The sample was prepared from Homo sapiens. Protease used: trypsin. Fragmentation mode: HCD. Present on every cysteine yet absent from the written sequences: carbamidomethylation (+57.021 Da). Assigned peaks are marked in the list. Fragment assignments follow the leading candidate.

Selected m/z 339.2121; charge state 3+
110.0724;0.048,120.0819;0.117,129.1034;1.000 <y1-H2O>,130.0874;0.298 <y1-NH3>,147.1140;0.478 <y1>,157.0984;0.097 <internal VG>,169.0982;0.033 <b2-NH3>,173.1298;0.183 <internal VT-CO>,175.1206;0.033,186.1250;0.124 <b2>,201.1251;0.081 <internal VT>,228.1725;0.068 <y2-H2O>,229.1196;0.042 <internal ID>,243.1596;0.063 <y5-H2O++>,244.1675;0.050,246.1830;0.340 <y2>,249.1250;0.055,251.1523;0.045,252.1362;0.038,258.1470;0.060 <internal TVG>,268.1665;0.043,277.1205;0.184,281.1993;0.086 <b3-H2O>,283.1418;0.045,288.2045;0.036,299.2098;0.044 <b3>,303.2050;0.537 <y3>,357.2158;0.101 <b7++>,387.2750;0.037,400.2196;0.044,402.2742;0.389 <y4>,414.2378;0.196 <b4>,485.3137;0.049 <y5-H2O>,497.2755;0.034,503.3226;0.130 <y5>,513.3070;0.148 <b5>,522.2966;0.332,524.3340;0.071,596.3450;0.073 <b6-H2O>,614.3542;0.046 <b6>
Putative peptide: GKIDVTVGVK
P(correct): 0.99
Modifications: none | Elemental formula: C45H82N12O14 | Calculated mass: 1014.6073 Da | Mass error: +7.0 ppm | Source protein: DNA replication ATP-dependent helicase/nuclease DNA2 (DNA2, P51530) | Location: 274-283 | Species: Homo sapiens | Measured neutral mass: 1014.614 Da | Stretches of unproven order: G1-K2